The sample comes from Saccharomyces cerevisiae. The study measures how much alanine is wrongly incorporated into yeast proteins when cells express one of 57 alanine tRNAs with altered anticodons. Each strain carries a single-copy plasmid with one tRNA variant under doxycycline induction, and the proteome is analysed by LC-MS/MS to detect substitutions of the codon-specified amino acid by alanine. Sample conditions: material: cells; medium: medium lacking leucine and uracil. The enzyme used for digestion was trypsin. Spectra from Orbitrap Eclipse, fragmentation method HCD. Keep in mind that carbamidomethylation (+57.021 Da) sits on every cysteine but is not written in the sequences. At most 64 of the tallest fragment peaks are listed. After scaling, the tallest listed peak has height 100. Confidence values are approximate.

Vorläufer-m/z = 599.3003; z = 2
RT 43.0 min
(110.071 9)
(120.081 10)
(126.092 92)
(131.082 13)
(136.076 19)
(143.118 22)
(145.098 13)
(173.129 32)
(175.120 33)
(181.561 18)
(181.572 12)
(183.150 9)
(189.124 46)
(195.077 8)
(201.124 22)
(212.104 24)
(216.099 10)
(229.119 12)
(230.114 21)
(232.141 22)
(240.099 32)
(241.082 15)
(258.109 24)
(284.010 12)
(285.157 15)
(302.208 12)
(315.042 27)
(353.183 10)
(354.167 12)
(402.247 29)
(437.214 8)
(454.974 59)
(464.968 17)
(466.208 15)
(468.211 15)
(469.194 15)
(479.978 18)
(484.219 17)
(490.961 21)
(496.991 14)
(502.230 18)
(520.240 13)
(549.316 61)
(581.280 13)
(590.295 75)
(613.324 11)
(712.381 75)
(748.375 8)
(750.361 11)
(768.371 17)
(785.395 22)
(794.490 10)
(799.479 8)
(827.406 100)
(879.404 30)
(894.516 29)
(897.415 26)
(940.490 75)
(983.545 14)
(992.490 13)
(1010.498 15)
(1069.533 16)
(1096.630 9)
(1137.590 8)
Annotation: {"y6": 827.406, "imm(K(ac)-NH3)": 126.092, "precursor-H2O^2": 590.295, "y7": 940.490, "y5": 712.381, "y4": 549.316, "y1": 175.120, "b2-H2O": 240.099, "y3": 402.247, "b2": 258.109, "y2": 232.141, "internal-ID-CO": 201.124, "imm(K(ac))": 143.118, "a2": 230.114, "imm(Y)": 136.076, "y8": 1069.533, "b2-NH3": 241.082, "b4-H2O": 468.211, "b4-NH3": 469.194, "internal-ID": 229.119, "b3-NH3": 354.167, "b3-H2O": 353.183, "imm(F)": 120.081}
ID: QEIDYFK[+42.0106]GR
Match confidence: 0.99
Lower-ranked matches: n/a
PTMs: acetylation on K7 | Formula: C54H80N14O17 | Theoretical neutral mass: 1196.5826 Da | Explained intensity: 53% | Cleavages seen: 8 of 8 | Protein match: Protein NNF2 (NNF2, P53253) | Protein's organism: Saccharomyces cerevisiae